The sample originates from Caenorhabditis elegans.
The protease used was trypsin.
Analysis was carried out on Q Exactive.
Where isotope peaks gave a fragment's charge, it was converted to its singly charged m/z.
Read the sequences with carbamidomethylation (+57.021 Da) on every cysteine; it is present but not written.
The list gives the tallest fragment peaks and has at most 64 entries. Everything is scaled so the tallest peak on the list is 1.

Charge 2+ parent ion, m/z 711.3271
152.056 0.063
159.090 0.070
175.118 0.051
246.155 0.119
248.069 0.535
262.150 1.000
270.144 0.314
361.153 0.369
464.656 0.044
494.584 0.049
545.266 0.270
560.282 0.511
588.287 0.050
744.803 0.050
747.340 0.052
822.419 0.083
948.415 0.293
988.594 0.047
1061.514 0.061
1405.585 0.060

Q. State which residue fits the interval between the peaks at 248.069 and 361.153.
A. The difference is 113.084, which corresponds to leucine or isoleucine (L/I), residue mass 113.084.

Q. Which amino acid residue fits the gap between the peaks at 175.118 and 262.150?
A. With a residue mass of 87.032, serine (S) matches the gap of 87.032.

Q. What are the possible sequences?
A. SCILNSAMPAN[+0.9840]SR 99%

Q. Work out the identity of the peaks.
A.
| m/z | ion |
|---|---|
| 175.12 | y1 |
| 262.15 | y2 |
| 545.27 | y5 |
| 747.34 | y7 |
| 948.42 | y9 |
| 1061.51 | y10 |
| 248.07 | b2 |
| 361.15 | b3 |
| 588.29 | b5 |
| 560.28 | a5 |

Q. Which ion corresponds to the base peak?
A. The peak at m/z 262.150 is y2: the last 2 residues (SR), charge 1+.

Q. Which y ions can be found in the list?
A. y1, y2, y5, y7, y9 and y10.

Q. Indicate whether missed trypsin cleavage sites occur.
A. Zero missed sites.